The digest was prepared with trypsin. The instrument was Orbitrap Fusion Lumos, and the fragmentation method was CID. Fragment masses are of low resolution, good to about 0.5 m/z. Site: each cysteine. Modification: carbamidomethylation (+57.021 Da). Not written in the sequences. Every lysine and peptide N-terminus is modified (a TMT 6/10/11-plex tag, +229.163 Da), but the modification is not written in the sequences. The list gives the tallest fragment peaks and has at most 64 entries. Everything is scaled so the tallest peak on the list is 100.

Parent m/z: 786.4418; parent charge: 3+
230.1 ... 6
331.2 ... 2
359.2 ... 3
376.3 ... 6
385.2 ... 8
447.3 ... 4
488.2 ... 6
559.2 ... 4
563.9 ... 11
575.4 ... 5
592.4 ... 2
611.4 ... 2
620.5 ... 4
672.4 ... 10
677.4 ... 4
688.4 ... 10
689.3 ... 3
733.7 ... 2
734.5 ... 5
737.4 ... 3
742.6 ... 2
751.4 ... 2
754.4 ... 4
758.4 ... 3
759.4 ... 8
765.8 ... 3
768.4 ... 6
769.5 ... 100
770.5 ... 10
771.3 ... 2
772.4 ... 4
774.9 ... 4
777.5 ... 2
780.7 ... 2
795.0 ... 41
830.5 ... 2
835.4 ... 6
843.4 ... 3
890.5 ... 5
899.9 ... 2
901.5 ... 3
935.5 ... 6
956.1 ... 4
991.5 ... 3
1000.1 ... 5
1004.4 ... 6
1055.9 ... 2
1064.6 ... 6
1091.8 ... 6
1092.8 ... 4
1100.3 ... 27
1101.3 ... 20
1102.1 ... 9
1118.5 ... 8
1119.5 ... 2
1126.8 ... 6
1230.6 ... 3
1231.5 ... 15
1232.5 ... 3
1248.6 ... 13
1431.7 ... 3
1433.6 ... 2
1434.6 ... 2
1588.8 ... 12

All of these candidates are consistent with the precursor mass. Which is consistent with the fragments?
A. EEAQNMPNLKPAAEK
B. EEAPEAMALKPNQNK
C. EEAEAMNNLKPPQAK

(C)

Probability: 0.99
What each peak is: 331.2: a1 | 376.3: y1 | 385.2: y5^2 | 447.3: y2 | 488.2: b2 | 559.2: b3 | 563.9: y6^2 | 575.4: y3 | 620.5: y7^2 | 672.4: y4 | 677.4: y8^2 | 688.4: b4 | 689.3: b4 M+1 | 734.5: y9^2 | 751.4: y5-H2O | 759.4: b5 | 769.5: y5 | 770.5: y5 M+1 | 795.0: b10^2 | 835.4: y11^2 | 843.4: b11^2 | 890.5: b6 | 899.9: y12^2 | 935.5: y13^2 | 956.1: b13^2 | 1000.1: y14^2 | 1004.4: b7 | 1118.5: b8 | 1119.5: b8 M+1 | 1126.8: y6 | 1231.5: b9 | 1232.5: b9 M+1 | 1588.8: b10